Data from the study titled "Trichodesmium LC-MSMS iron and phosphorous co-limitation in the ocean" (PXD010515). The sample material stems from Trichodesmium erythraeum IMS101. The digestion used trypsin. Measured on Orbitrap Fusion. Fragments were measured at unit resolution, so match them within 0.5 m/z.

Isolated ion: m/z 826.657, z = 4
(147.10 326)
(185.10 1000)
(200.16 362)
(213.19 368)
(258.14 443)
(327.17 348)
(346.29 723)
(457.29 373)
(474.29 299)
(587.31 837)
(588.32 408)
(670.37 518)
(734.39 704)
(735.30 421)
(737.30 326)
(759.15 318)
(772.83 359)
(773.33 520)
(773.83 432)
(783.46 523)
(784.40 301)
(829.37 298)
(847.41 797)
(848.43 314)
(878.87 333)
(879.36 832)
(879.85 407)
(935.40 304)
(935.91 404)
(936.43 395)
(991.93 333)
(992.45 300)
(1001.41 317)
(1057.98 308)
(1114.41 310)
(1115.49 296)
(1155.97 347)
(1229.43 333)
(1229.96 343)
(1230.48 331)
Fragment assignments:
147.10 y1 +K
346.29 y3 +AQ
474.29 y4 +Q
587.31 y5 +L
734.39 y6 +M(+15.99)
847.41 y7 +L
213.19 b2 +IV
327.17 b3 +N
737.30 b6 +LC(+57.02)H
879.36 b15^2+
935.91 b16^2+ +I
991.93 b17^2+ +I
1114.41 b19^2+ +ED
1229.43 b21^2+ +TE
829.37 y7-H2O
185.10 a2
588.32 y5 isotope
735.30 y6 isotope
848.43 y7 isotope
Rank 1: IVNLC(+57.02)HSM(+15.99)GLSVYHEIIEDTELM(+15.99)LQAQK
Confidence in the match: near certain
PTMs: carbamidomethylation on C5, oxidation on M8 and oxidation on M23 | Elemental formula: C142H231N37O47S3 | Calculated monoisotopic mass: 3302.5985 Da | Share of listed intensity explained: 55% | Cleavages seen: 13 of 27 | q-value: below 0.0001 | Protein's organism: Trichodesmium erythraeum | Measured neutral mass: 3302.599 Da | Order not fixed by the main ion series: I1-V2, L4-H6, S7-E15, E18-D19, T20-E21, A26-Q27